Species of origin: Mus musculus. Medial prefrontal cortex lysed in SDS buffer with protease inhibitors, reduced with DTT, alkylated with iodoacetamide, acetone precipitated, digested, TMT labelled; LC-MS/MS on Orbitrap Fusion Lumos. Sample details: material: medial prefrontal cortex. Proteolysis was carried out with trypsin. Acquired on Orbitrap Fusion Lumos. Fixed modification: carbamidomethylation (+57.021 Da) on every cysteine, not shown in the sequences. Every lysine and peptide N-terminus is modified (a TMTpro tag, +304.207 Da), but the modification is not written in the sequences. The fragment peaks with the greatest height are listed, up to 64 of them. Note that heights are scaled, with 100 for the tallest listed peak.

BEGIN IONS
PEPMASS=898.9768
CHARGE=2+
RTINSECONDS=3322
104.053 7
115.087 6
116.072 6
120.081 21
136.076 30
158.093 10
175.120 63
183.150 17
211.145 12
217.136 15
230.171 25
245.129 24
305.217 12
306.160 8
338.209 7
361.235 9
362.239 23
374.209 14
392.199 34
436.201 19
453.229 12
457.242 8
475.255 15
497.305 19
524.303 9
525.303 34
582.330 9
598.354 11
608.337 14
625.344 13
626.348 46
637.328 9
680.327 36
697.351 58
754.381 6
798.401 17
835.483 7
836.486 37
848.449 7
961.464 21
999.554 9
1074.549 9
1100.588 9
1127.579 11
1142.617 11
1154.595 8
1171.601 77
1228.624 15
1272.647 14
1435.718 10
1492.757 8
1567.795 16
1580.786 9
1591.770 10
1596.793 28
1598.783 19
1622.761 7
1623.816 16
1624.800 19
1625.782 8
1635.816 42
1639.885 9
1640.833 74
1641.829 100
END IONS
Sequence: GYTPIYTPFFMR
Conf.: high
Not ruled out: -
PTMs: only the fixed ones; Precursor error: +5.5 ppm; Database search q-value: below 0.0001; Protein: Serine--tRNA ligase, cytoplasmic (Sars1, P26638); Residues: 219-230; Measured neutral mass: 1795.939 Da
Matched peaks:
175.120,y1+
306.160,y2+
453.229,y3+
697.351,y5+
798.401,y6+
961.464,y7+
1074.549,y8+
1171.601,y9+
1272.647,y10+
1435.718,y11+
362.239,b1+
525.303,b2+
626.348,b3+
836.486,b5+
999.554,b6+
1100.588,b7+
158.093,y1-NH3+
436.201,y3-NH3+
680.327,y5-NH3+
608.337,b3-H2O+
497.305,a2+
598.354,a3+
183.150,internal PI-CO
211.145,internal PI
217.136,internal PF-CO
245.129,internal PF
374.209,internal PIY
392.199,internal PFF
475.255,internal YTPI
104.053,imm(M)
120.081,imm(F)
136.076,imm(Y)
305.217,intact tag